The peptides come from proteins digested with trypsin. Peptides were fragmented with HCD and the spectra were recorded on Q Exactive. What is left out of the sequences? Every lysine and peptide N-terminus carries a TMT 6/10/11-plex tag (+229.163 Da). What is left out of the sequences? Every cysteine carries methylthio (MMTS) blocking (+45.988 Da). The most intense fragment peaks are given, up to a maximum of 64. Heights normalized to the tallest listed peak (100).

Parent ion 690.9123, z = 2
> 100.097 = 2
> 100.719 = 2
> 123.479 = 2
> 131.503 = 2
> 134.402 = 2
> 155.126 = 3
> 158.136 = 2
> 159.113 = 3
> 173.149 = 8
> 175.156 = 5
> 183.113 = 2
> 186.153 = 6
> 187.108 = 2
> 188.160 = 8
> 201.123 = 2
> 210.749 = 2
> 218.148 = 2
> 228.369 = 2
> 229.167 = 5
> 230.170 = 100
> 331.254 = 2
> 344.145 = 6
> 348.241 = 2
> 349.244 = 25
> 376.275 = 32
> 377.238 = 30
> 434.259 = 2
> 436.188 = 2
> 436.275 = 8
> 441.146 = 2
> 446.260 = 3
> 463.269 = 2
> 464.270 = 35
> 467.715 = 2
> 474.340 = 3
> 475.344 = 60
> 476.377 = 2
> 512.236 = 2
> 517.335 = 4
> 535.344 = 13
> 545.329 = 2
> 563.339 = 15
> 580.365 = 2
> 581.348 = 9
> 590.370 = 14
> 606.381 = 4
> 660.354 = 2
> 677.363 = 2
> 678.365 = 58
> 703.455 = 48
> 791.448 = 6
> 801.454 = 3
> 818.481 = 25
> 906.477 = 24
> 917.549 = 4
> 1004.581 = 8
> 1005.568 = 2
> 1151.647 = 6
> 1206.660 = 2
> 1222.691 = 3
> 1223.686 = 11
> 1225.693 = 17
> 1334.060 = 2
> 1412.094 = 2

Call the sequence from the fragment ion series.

For the precursor at m/z 690.9123 in charge state 2+, the neutral mass is 1379.810 Da.

The y series goes from the C-terminus, and its starting value is water plus a proton (19.018):
y1 376.275: +357.257 = K(+229.16)
y2 475.344: +99.069 = V
y3 590.370: +115.026 = D
y4 703.455: +113.085 = L/I
y5 818.481: +115.026 = a gap consistent with D
y6 917.549: +99.068 = V
y7 1004.581: +87.032 = S
The last y ion falls 376.24 short of MH+, which corresponds to F with the terminal +229.16

b series | from N-terminus | start H+ (1.007):
b1 377.238: +376.231 = F with the terminal +229.16
b2 464.270: +87.032 = S
b3 563.339: +99.069 = V
b4 678.365: +115.026 = a gap consistent with D
b5 791.448: +113.083 = L/I
b6 906.477: +115.029 = D
Subtract the last b ion from the whole peptide (MH+, less water): 456.33 = maybe K(+229.16) + V; order not shown

Partial sequence: FSV{115.026}LDVK. Read L as L or I.

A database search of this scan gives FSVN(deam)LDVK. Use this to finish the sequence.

N(deam) weighs 115.027, for the gap of 115.026.
Calculated mass 1379.807 Da; observed 1379.810 Da.

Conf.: very high
Assignments: 159.113 int(SV-CO), 187.108 int(SV), 230.170 whole tag, 344.145 int(N(deam)LD), 349.244 a1, 376.275 y1, 377.238 b1, 436.275 a2, 446.260 b2-H2O, 464.270 b2, 475.344 y2, 535.344 a3, 545.329 b3-H2O, 563.339 b3, 590.370 y3, 660.354 b4-H2O, 678.365 b4, 703.455 y4, 791.448 b5, 801.454 y5-NH3, 818.481 y5, 906.477 b6, 917.549 y6, 1004.581 y7